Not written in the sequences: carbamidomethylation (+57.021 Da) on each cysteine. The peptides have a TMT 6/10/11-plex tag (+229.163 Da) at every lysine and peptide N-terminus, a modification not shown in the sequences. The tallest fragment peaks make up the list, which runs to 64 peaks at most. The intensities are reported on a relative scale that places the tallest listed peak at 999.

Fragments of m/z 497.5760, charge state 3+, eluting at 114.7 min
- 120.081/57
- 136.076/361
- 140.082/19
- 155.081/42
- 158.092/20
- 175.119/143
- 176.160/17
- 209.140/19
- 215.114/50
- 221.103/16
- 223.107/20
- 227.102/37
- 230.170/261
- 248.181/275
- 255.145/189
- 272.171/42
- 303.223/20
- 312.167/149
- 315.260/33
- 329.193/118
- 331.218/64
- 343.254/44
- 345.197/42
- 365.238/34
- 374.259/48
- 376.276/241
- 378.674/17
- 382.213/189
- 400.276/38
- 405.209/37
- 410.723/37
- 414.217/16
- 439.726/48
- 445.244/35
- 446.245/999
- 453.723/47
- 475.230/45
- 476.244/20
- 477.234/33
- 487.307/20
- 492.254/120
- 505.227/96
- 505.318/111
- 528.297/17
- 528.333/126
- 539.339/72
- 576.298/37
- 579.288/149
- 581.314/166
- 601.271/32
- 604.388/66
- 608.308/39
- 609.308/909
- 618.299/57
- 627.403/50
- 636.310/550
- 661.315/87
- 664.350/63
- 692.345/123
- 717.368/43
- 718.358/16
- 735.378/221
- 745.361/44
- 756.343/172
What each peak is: 175.119 -> y(1) +R, 272.171 -> y(2) +P, 329.193 -> y(3) +G, 492.254 -> y(4) +Y, 579.288 -> y(5) +S, 636.310 -> y(6) +G, 735.378 -> y(7) +V, 331.218 -> b(1) +T, 446.245 -> b(2) +D, 609.308 -> b(3) +Y, 756.343 -> b(4) +M(ox), 158.092 -> y(1)-17, 255.145 -> y(2)-17, 312.167 -> y(3)-17, 475.230 -> y(4)-17, 618.299 -> y(6)-18, 717.368 -> y(7)-18, 718.358 -> y(7)-17, 692.345 -> b(4)-64, 303.223 -> a(1), 581.314 -> a(3), 476.244 -> prec-64^3+, 155.081 -> internal-GP, 136.076 -> imm. Y, 230.170 -> tag ion
Best candidate: TDYM(ox)VGSYGPR (high, 99%)
Modifications: oxidation on M4
Molecular formula: C62[13C]4H100N15[15N]O21S
Mass error: -0.8 ppm
Matched intensity: 68%
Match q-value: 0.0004
Protein: Rho GDP-dissociation inhibitor 1 (ARHGDIA, P52565)
Neutral mass: 1489.706 Da
Order not fixed by the main ion series: none

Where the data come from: Organism: Homo sapiens. The digestion used trypsin. MS/MS on Q Exactive, fragmentation by HCD.